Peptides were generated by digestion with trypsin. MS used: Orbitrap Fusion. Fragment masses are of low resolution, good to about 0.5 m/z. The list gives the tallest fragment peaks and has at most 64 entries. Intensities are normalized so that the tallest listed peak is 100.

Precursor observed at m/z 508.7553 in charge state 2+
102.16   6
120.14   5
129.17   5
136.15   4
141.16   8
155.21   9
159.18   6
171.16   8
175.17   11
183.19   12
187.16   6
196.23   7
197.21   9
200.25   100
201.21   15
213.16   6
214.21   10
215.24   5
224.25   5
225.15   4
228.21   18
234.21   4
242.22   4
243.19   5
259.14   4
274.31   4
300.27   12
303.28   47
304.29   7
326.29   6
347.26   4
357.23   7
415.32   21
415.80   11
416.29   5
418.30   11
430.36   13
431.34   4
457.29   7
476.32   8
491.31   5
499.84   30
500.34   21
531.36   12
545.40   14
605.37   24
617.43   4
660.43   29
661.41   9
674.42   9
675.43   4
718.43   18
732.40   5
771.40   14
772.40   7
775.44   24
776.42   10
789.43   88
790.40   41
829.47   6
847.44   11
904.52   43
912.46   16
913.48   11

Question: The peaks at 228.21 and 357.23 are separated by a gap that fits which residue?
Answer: The step is 129.02; glutamate (E) has residue mass 129.04 and matches it.

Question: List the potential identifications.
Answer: NIEEIDQR, 99%

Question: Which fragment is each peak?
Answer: y1 175.17; a2 200.25; b2 228.21; y2 303.28; b3 357.23; y3 418.30; precursor-18(2+) 499.84; y4 531.36; y5 660.43; y5 M+1 661.41; y6-18 771.40; y6 789.43; y6 M+1 790.40

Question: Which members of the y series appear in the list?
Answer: y1, y2, y3, y4, y5 and y6.